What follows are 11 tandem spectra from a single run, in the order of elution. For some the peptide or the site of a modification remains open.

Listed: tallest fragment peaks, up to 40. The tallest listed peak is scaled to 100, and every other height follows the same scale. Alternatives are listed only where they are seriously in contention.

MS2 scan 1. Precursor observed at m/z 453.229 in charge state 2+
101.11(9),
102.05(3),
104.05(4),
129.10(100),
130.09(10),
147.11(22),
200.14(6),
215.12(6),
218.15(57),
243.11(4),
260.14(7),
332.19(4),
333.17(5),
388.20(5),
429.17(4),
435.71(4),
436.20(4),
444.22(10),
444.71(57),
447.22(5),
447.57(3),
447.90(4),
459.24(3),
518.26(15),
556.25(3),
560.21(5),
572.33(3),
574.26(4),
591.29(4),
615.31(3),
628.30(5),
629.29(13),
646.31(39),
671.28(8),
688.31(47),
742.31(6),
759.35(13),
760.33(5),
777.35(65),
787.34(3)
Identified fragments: a1 101.11 | M immonium 104.05 | y1-H2O 129.10 | y1-NH3 130.09 | y1 147.11 | y2-H2O 200.14 | y2 218.15 | b2-NH3 243.11 | b2 260.14 | y3 333.17 | b3 388.20 | int(QANN(deam)) 429.17 | prec-H2O++ 444.22 | prec-NH3++ 444.71 | y4 447.22 | b4 459.24 | y5 518.26 | b5-NH3 556.25 | y6-NH3 629.29 | y6 646.31 | b6-NH3 671.28 | b6 688.31 | b7-NH3 742.31 | b7 759.35 | y7-NH3 760.33 | y7 777.35
Sequence: KMQANN(deam)AK
Reliability: highly likely
Competing matches: KMQAN(deam)NAK, less likely
Localization is not certain.
Elemental formula: C36H64N12O13S
Share of listed intensity explained: 90%

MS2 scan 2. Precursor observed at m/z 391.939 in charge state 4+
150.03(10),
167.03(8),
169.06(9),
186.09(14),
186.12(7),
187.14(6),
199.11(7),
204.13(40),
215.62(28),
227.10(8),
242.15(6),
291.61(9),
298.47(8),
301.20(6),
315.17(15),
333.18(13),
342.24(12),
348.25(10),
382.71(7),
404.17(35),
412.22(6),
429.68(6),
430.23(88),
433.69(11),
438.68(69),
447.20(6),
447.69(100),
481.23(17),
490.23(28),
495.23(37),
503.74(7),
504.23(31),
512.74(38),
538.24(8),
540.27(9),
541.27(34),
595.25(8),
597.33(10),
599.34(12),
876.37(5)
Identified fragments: y2-H2O 186.12 | int(PE-CO) 199.11 | y2 204.13 | y4++ 215.62 | int(PE) 227.10 | int(LQ) 242.15 | y3-H2O 315.17 | y3 333.18 | b7++ 404.17 | y4-H2O 412.22 | y4 430.23 | b8-H2O++ 438.68 | b8++ 447.69 | b9-H2O++ 495.23 | b9++ 504.23 | b4 538.24 | y5-H2O 540.27 | y5-NH3 541.27 | b5 595.25 | b8-H2O 876.37
Sequence: ERDHGPN(deam)SLQPEGK
Reliability: highly likely
Competing matches: none found
Elemental formula: C64H101N21O25
Share of listed intensity explained: 70%

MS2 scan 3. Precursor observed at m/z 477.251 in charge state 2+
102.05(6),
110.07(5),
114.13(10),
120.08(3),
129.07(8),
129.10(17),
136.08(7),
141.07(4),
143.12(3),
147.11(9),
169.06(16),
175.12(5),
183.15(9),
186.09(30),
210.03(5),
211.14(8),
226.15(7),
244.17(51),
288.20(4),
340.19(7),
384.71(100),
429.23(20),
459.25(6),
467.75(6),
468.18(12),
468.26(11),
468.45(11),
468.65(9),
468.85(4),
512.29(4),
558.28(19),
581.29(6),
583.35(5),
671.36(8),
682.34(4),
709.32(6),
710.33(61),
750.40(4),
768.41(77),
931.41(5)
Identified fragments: y1-H2O 129.10 | y1 147.11 | b2-NH3 169.06 | int(PL-CO) 183.15 | b2 186.09 | int(PL) 211.14 | y2-H2O 226.15 | y2 244.17 | y7++ 384.71 | y5 558.28 | y6 671.36 | a7 682.34 | b7 710.33 | y7 768.41
Sequence: QGPLGC(cam)PPK
Reliability: highly likely
Competing matches: none found
Elemental formula: C41H68N12O12S
Share of listed intensity explained: 70%
Cleavage: one end was not made by the enzyme

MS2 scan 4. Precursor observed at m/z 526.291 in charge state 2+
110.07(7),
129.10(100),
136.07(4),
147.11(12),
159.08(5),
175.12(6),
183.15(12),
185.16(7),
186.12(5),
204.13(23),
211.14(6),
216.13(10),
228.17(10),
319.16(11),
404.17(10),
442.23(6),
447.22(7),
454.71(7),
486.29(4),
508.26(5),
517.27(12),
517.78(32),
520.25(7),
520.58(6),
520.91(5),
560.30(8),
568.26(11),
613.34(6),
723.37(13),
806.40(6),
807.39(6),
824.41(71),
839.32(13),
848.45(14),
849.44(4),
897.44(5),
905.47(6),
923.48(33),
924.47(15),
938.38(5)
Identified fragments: y1-H2O 129.10 | Y immonium 136.07 | y1 147.11 | y2-H2O 186.12 | y2 204.13 | b2-NH3 211.14 | b2 228.17 | y3 319.16 | y4 447.22 | prec-NH3++ 517.78 | y5 560.30 | y6 723.37 | y7-H2O 806.40 | y7-NH3 807.39 | y7 824.41 | b7 848.45 | b8 905.47 | y8 923.48
Sequence: KVTYLQN(deam)GK
Reliability: almost certain
Competing matches: none found
Elemental formula: C47H78N12O15
Share of listed intensity explained: 69%

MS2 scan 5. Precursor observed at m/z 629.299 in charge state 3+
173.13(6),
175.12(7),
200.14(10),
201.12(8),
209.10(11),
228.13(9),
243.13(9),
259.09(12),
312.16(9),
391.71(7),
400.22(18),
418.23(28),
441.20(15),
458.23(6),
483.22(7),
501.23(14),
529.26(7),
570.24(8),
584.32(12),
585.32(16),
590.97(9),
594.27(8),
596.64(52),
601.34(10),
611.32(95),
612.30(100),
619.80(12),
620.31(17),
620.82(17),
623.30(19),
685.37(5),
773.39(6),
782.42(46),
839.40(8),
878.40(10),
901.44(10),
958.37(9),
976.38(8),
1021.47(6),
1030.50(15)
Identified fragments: y1 175.12 | b2 209.10 | y8++ 391.71 | y6 584.32 | prec-H3PO4+++ 596.64 | prec-H2O+++ 623.30 | y7 685.37 | y8 782.42 | y16++ 839.40 | b9-H3PO4 878.40 | b9-H2O 958.37 | b9 976.38
Sequence: HASSS(ph)PESLKPTPAPGSR
Reliability: about even
Competing matches: HASS(ph)SPESLKPTPAPGSR, less likely; HAS(ph)SSPESLKPTPAPGSR, less likely; HASSSPES(ph)LKPTPAPGSR, less likely
Localization is not certain.

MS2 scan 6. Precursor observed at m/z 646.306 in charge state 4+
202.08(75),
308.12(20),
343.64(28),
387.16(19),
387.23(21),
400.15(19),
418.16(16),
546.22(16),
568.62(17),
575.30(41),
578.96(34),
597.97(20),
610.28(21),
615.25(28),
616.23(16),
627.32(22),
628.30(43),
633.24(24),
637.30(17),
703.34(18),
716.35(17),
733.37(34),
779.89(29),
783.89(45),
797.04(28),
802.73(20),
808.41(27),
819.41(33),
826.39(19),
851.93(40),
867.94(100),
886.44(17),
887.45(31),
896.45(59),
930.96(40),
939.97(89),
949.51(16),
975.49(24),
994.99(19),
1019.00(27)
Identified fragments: b2 202.08 | y4 387.23 | b4-H2O 400.15 | b5 546.22 | y17+++ 578.96 | y18+++ 597.97 | b6-NH3 616.23 | b6 633.24 | y14++ 733.37 | y15++ 783.89 | y16++ 819.41 | y17++ 867.94 | y18-H2O++ 887.45 | y18++ 896.45 | y19-H2O++ 930.96 | y19++ 939.97 | y9 949.51 | y20++ 975.49 | y21++ 1019.00
Sequence: NSSEQSASGPATGGHHQPLHQSPLSA
Reliability: highly likely
Competing matches: none found
Elemental formula: C106H164N36O40
Share of listed intensity explained: 59%
Cleavage: one end was not made by the enzyme

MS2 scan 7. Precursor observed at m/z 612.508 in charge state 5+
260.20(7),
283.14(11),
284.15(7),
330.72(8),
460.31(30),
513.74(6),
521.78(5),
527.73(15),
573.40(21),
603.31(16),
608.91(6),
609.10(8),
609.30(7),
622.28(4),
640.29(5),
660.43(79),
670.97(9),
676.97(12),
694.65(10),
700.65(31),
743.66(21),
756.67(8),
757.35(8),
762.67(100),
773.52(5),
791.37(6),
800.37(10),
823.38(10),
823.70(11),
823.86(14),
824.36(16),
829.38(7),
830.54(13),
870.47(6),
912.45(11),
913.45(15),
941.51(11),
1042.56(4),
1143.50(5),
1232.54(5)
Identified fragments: y2 260.20 | y6++ 330.72 | y4 460.31 | b9++ 527.73 | y5 573.40 | prec-H2O^5 608.91 | prec-NH3^5 609.10 | prec-NH3^5 isotope 609.30 | y6 660.43 | b19+++ 676.97 | b20+++ 700.65 | b21+++ 743.66 | b22+++ 762.67 | y7 773.52 | b23+++ 800.37 | b15++ 823.86 | b15++ isotope 824.36 | b24+++ 829.38 | y8 830.54 | b22++ 1143.50
Sequence: MSSHHLSHHPCSPAHPPSTAEGLSLSLIK
Reliability: highly likely
Competing matches: none found
Elemental formula: C132H208N40O40S2
Share of listed intensity explained: 71%

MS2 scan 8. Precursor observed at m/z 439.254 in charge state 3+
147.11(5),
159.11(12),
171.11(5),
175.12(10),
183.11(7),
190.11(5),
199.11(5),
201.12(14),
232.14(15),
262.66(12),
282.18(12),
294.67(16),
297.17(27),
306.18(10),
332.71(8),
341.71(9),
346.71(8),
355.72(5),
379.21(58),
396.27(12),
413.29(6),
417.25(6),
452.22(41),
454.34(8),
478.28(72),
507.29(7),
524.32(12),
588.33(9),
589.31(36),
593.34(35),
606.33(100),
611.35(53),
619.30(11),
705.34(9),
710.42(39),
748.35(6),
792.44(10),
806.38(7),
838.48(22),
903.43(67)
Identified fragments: y1 175.12 | y3++ 190.11 | y2 232.14 | b5++ 262.66 | b6-H2O++ 297.17 | b6++ 306.18 | b7-H2O++ 346.71 | b7++ 355.72 | y3 379.21 | b4 396.27 | y4 478.28 | b5-NH3 507.29 | b5 524.32 | y5-NH3 589.31 | b6-H2O 593.34 | y5 606.33 | b6 611.35 | b7 710.42 | y7 792.44 | b8 838.48
Sequence: KGPLQSVQVFGR
Reliability: almost certain
Competing matches: none found
Elemental formula: C59H98N18O16
Share of listed intensity explained: 68%
Cleavage: one end was not made by the enzyme

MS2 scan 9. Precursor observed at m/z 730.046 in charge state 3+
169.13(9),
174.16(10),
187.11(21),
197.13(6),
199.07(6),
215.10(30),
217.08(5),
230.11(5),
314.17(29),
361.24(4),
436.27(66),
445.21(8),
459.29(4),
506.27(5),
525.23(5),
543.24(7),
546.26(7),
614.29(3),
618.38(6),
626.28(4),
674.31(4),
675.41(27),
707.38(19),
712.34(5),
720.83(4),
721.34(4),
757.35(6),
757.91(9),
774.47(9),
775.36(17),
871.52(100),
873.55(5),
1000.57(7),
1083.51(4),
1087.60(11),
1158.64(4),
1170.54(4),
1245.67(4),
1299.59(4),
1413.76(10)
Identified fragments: int(PV-CO) 169.13 | a2 187.11 | int(PV) 197.13 | int(SE-H2O) 199.07 | b2 215.10 | int(SE) 217.08 | int(TQ) 230.11 | b3 314.17 | y3 361.24 | y9++ 436.27 | b4 445.21 | int(PASASE) 543.24 | b5 546.26 | y6 618.38 | b6 674.31 | y7 675.41 | y15++ 707.38 | b7-H2O 757.35 | y16++ 757.91 | y8 774.47 | y9 871.52 | y10 1000.57 | b11-H2O 1083.51 | y11 1087.60 | y12 1158.64 | b12-H2O 1170.54 | y13 1245.67 | b13-H2O 1299.59 | y15 1413.76
Sequence: DVVMTQTPASASEPVGGTVTIK
Reliability: more likely than not
Competing matches: none found

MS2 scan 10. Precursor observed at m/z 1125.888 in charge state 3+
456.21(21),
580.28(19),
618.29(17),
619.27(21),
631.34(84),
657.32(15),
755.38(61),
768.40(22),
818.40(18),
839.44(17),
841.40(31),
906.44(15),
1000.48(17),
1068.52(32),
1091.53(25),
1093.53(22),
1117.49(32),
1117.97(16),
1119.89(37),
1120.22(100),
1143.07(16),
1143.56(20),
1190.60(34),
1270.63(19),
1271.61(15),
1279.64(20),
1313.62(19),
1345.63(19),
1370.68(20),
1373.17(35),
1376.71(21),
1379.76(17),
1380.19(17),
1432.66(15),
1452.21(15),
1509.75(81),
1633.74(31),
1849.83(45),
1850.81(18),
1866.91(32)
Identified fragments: b5-NH3 456.21 | b6-H2O 618.29 | b6-NH3 619.27 | y6 631.34 | y12++ 657.32 | y14++ 755.38 | y7 768.40 | b8-H2O 818.40 | y8 839.44 | y17++ 906.44 | y19++ 1000.48 | b11 1091.53 | y21++ 1093.53 | prec-H2O+++ 1119.89 | prec-NH3+++ 1120.22 | y22++ 1143.07 | b12 1190.60 | y25++ 1270.63 | y12 1313.62 | y27++ 1370.68 | b27++ 1373.17 | b14 1376.71 | y28++ 1452.21 | y14 1509.75 | b19 1866.91
Sequence: QSSGLYSLS(-h2o)SVVSVTSSSQPVTC(cam)NVAHPATNTK
Reliability: less likely
Competing matches: QSSGLYSLSS(-h2o)VVSVTSSSQPVTC(cam)NVAHPATNTK, less likely; QSSGLYS(-h2o)LSSVVSVTSSSQPVTC(cam)NVAHPATNTK, less likely
Localization is not certain.

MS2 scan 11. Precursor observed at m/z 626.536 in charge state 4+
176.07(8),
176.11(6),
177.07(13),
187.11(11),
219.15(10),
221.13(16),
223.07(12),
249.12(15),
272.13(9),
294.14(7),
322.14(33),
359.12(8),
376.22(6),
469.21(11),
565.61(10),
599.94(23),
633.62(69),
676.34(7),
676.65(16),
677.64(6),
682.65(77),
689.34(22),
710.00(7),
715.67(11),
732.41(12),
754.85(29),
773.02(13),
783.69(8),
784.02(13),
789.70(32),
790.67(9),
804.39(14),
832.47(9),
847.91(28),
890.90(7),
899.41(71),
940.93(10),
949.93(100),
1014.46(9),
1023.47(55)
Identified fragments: y3 376.22 | y5 676.34 | y11++ 689.34
Sequence: QGNVFSC(cam)SVM(ox)HEALHNHYTQK
Reliability: about even
Competing matches: none found

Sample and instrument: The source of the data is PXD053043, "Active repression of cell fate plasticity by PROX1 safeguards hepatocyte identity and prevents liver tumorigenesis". Taxonomy: Mus musculus. The study asks whether lineage-specific repressors such as PROX1 actively suppress alternative cell fates to safeguard hepatocyte identity and prevent liver cancer. For the proteomics part, PROX1 was immunoprecipitated from nuclear lysates of mouse liver and hippocampus, with control IgG pull-downs, to identify PROX1 interaction partners. Conditions of this sample: strain: C57BL/6N; extract: nuclear lysate immunoprecipitation. Digestion enzyme: trypsin. Measured on Orbitrap Exploris 480 (HCD).